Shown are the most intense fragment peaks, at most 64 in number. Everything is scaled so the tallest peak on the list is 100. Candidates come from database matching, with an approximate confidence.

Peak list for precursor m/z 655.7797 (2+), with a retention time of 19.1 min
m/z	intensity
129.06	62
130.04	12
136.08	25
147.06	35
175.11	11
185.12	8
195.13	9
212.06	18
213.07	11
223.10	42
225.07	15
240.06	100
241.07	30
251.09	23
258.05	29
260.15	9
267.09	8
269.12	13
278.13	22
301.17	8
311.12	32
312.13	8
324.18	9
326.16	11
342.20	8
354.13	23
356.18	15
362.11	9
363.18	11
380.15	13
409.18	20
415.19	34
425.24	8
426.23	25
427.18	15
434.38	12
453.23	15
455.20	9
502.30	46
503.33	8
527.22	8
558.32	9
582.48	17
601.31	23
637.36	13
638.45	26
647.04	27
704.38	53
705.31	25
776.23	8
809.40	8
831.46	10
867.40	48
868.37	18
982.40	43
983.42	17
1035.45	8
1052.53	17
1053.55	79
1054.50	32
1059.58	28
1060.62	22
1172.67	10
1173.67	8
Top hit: EQADYCVSHMK (prob. 99%)
PTMs: none; Molecular formula: C54H83N15O19S2; Precursor error: +1.3 ppm; Cleavages seen: 9 of 10; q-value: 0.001; Source protein: Spectrin alpha chain, non-erythrocytic 1 (Sptan1, P16546); Position in protein: 2436-2446; Taxon: Mus musculus; Precursor neutral mass: 1309.545 Da
Ions assigned: [(147.06, "y1"), (278.13, "y2"), (415.19, "y3"), (502.30, "y4"), (601.31, "y5"), (704.38, "y6"), (867.40, "y7"), (434.38, "y7²⁺"), (982.40, "y8"), (1053.55, "y9"), (527.22, "y9²⁺"), (258.05, "b2"), (809.40, "b7"), (129.06, "y1-H2O"), (260.15, "y2-H2O"), (1035.45, "y9-H2O"), (240.06, "b2-H2O"), (311.12, "b3-H2O"), (426.23, "b4-H2O"), (301.17, "a3"), (647.04, "precursor-H2O²⁺"), (136.08, "Y immonium"), (503.33, "y4 M+1"), (705.31, "y6 M+1"), (868.37, "y7 M+1"), (983.42, "y8 M+1"), (1054.50, "y9 M+1")]

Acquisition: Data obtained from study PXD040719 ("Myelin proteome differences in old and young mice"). The sample analysed here came from Mus musculus. Recorded for this sample: strain: C57BL/6J; material: sciatic nerve myelin fraction (pooled nerves); extract: myelin isolated by sucrose gradient ultracentrifugation. Protein digestion was performed with trypsin. Note that the data were acquired on Orbitrap Fusion Lumos with HCD fragmentation. MS2 resolution: low (0.5 m/z tolerance).